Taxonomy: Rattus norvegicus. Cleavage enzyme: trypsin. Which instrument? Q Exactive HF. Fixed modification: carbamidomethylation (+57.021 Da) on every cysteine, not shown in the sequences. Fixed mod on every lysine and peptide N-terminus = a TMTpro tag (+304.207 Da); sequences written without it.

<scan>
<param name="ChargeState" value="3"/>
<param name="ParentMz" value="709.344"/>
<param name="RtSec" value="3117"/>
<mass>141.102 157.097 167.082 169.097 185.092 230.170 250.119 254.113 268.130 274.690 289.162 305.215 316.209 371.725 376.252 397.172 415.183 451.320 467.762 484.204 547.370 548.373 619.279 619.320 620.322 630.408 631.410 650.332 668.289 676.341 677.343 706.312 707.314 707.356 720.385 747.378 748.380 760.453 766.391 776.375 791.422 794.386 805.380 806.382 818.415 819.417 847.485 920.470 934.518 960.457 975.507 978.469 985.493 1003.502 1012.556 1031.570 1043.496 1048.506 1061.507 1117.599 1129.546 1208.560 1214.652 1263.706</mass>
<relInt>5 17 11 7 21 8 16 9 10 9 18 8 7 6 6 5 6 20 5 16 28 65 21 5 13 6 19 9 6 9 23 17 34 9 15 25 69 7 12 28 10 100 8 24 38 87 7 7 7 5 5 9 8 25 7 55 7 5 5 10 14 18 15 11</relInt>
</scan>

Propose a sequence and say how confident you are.
  TEDGSPSTELVSGASDNR - confident

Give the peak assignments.
y2	289.162
whole tag	305.215
int(PSTE)	415.183
y6	619.279
b3	650.332
y7	706.312
b4	707.356
a5	766.391
b5-H2O	776.375
b5	794.386
y8	805.380
b7-H2O	960.457
b7	978.469
b8-H2O	1061.507
b9	1208.560